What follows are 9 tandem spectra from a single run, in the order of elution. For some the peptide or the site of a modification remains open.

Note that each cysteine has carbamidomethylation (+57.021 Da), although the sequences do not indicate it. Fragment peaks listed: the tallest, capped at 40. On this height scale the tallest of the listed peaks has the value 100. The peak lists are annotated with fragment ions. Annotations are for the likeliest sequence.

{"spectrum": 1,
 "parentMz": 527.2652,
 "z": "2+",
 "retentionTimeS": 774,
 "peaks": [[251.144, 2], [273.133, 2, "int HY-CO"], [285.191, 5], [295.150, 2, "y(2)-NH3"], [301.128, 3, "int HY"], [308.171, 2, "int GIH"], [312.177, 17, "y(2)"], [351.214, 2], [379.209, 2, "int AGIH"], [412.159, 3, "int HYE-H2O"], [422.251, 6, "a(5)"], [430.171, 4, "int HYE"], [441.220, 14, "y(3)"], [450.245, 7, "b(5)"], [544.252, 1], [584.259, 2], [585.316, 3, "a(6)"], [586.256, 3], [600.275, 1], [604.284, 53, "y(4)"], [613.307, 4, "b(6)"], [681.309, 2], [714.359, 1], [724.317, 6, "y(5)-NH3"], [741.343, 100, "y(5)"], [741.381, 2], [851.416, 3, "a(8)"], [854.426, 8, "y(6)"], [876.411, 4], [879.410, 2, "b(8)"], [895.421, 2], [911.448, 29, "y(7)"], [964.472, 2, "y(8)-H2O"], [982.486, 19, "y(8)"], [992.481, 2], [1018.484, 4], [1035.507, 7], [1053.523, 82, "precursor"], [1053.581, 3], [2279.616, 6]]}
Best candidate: AAGIHYEHR (0.99)
Cleavages seen: 8 of 8
Order not fixed by the main ion series: none

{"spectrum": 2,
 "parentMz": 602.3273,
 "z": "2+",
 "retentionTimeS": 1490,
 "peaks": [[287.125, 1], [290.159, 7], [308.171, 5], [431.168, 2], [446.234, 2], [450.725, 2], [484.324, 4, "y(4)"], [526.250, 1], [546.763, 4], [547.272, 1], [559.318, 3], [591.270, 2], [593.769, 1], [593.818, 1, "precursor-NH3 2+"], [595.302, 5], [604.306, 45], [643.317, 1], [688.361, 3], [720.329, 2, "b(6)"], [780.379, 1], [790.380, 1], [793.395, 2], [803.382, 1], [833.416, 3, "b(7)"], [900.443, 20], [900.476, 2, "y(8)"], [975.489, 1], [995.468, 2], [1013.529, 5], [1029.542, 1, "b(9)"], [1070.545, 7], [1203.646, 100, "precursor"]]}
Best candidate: FRTGEELPVR (0.90)
Cleavages seen: 4 of 9
Order not fixed by the main ion series: F1-R2, T3-E6, P8-V9

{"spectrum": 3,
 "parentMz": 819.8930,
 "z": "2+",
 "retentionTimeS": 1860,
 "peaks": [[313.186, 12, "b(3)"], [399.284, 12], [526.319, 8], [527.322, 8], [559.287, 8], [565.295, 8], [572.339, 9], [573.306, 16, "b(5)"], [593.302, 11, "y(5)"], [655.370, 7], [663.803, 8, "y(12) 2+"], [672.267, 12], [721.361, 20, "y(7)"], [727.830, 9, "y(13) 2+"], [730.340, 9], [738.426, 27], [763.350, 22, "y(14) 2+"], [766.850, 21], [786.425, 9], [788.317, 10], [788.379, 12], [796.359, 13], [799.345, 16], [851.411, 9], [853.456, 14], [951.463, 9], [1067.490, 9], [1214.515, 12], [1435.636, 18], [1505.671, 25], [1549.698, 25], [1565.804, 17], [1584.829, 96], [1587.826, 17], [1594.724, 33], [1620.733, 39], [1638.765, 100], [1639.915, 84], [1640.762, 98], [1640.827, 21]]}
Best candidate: IAQLM[+15.9949]DTEGAEFAAR (0.90)
Cleavages seen: 6 of 14
Order not fixed by the main ion series: L4-M5, D6-E8, G9-A10, E11-R15

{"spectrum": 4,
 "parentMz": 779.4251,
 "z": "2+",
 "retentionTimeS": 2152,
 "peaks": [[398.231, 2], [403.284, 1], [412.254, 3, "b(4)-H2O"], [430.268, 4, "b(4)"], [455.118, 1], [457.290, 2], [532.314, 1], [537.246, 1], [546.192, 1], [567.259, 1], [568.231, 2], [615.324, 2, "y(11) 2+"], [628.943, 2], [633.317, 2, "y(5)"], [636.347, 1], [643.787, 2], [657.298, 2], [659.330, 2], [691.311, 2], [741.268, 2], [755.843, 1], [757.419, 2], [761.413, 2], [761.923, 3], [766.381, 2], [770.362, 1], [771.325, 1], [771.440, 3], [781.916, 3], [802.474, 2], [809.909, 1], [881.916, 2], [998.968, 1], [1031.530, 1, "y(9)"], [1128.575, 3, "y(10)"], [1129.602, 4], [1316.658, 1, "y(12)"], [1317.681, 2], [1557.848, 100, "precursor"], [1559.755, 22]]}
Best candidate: KISTPVEAVTDELR (0.90)
Cleavages seen: 5 of 13
Order not fixed by the main ion series: K1-I2, V6-V9, T10-R14

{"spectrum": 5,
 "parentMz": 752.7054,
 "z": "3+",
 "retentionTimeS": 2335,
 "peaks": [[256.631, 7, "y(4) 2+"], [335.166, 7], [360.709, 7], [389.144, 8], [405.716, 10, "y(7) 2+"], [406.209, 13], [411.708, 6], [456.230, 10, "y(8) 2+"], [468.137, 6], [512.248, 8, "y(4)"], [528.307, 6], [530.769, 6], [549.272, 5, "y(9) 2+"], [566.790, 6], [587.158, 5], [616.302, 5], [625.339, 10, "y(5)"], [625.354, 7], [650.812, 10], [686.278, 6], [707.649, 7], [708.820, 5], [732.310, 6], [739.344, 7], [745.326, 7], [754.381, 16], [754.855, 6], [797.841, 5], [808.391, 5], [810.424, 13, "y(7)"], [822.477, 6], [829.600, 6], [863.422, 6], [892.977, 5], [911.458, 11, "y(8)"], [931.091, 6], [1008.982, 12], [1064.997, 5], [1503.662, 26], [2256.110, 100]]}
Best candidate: KLVWDSLDSDWTGQLHAER (0.90)
Cleavages seen: 5 of 18
Order not fixed by the main ion series: K1-D10, G13-Q14, H16-R19

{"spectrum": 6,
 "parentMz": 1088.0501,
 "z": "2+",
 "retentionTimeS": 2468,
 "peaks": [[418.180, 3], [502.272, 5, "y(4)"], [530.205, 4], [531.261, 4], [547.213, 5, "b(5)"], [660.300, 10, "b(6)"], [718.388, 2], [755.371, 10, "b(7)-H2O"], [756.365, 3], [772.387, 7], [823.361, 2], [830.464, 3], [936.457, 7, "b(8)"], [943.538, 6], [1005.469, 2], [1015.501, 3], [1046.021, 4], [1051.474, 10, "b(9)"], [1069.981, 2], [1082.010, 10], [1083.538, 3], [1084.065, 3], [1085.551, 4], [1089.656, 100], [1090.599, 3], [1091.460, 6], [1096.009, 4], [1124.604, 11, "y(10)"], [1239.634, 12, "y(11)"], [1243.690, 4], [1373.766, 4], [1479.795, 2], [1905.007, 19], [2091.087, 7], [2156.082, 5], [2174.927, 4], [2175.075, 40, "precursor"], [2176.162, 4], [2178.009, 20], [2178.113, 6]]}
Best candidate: ESACVLLYDPPLSEVAQQR (0.90)
Cleavages seen: 5 of 18
Order not fixed by the main ion series: E1-V5, L7-Y8, P10-V15, A16-R19

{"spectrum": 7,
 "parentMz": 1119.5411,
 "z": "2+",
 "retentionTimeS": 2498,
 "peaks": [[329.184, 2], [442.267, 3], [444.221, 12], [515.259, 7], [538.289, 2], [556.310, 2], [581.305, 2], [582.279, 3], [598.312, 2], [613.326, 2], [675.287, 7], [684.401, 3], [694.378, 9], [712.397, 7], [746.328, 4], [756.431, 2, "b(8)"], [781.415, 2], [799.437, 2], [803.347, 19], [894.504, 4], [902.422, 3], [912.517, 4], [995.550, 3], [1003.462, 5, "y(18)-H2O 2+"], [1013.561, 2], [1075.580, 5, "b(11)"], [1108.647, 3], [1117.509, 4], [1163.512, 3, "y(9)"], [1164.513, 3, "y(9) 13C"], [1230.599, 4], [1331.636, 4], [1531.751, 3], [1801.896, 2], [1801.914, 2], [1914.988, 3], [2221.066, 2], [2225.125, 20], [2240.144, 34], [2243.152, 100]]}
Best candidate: LTQTGLAAYGVPLWGNCCTR (0.60)

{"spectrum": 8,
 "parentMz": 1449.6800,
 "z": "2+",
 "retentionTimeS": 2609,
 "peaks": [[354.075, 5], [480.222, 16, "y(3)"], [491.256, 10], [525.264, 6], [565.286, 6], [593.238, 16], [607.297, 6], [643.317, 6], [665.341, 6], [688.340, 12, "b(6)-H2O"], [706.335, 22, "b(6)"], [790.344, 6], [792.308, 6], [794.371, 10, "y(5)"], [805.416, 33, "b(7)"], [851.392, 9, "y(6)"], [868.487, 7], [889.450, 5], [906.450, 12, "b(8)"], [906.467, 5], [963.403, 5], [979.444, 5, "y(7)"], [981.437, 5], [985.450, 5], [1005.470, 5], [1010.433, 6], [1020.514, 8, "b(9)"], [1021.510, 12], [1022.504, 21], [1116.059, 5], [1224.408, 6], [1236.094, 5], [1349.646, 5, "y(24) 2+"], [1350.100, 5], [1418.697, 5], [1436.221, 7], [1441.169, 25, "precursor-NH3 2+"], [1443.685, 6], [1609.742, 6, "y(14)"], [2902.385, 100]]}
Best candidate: SLNDYIVTNPGDGGAAQFVQGQWWM[+15.9949]K (0.90)
Cleavages seen: 10 of 25
Order not fixed by the main ion series: S1-L2, N3-I6, P10-D12, G13-V19, Q22-W23, W24-K26

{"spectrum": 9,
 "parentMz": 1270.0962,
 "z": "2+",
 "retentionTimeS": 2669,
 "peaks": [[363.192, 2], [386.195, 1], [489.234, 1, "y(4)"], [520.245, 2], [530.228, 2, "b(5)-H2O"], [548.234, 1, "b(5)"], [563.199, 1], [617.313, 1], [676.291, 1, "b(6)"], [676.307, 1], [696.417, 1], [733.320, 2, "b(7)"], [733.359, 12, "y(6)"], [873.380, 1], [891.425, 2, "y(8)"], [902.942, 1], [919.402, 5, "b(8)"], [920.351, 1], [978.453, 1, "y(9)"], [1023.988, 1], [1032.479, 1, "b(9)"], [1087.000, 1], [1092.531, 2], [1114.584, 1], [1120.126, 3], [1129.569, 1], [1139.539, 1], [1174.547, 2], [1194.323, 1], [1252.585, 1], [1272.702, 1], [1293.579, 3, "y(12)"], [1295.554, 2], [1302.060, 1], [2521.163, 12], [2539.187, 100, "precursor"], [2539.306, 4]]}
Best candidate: STMDLQGWITLSNNSGTPFENAR (0.90)
Cleavages seen: 10 of 22
Order not fixed by the main ion series: S1-L5, T10-L11, S12-N14, G16-T17, P18-F19, E20-R23

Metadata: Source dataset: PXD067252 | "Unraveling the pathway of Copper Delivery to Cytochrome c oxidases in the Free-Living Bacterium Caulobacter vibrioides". The sample analysed here came from Caulobacter vibrioides NA1000. The sample: strain: NA1000; material: whole cells. The proteins were cleaved with trypsin. Mass spectrometer used: timsTOF Pro.